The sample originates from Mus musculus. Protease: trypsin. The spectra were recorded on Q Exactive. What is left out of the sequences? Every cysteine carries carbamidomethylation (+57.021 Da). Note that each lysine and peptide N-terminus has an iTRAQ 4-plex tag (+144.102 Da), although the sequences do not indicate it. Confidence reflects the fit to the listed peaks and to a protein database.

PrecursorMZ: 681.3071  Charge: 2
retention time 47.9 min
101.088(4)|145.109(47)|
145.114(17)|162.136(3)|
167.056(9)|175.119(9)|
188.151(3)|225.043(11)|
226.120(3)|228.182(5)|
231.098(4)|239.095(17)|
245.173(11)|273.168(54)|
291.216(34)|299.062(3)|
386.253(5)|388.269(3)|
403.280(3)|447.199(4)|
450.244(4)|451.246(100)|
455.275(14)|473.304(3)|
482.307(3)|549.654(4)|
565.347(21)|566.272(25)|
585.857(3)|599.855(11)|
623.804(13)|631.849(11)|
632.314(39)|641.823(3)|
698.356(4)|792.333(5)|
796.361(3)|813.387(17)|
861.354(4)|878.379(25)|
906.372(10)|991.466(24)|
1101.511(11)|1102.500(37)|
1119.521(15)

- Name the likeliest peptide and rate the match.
  QLS[Phospho]QDDCK
Est. probability: 0.99

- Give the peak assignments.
  intact tag = 145.109, a1 = 245.173, b1 = 273.168, y1 = 291.216, b2 = 386.253, y2 = 451.246, b3-H3PO4 = 455.275, y3 = 566.272, precursor-H3PO4 2+ = 632.314, b5-H3PO4 = 698.356, y5-NH3 = 792.333, b6-H3PO4 = 813.387, y6-H3PO4 = 878.379, y7-H3PO4 = 991.466